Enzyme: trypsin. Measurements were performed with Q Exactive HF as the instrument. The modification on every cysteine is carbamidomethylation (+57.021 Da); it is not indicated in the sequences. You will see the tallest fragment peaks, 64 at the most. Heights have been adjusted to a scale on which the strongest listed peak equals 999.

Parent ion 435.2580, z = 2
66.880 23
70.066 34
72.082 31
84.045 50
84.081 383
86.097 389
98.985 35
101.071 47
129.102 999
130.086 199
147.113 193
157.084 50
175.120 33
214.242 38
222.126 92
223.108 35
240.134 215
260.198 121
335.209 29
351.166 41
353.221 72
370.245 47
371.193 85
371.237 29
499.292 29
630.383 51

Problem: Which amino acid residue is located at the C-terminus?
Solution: Lysine, i.e. K.

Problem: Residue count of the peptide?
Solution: Its length is 7 residues.

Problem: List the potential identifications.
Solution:
1) (-17.03)-QKLEQLK, probability 0.99

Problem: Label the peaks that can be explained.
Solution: y1 +K (147.113) | y2 +L (260.198) | y5 +LEQ (630.383) | b2 +(-17.03)-QK (240.134) | b3 +L (353.221) | y1-H2O (129.102) | y1-NH3 (130.086) | y3-H2O (370.245) | y4-H2O (499.292) | b2-H2O (222.126) | b2-NH3 (223.108) | b3-H2O (335.209) | a1 (84.045) | int. LEQ (371.193) | K-NH3 immonium (84.081) | L/I immonium (86.097) | Q immonium (101.071)

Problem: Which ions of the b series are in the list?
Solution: b2 and b3.

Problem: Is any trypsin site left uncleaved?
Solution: Number missed: 1, directly after K2.

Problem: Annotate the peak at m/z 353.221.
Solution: The peak at m/z 353.221 is the ion b3, which here means the first 3 residues (QKL), charge 1+.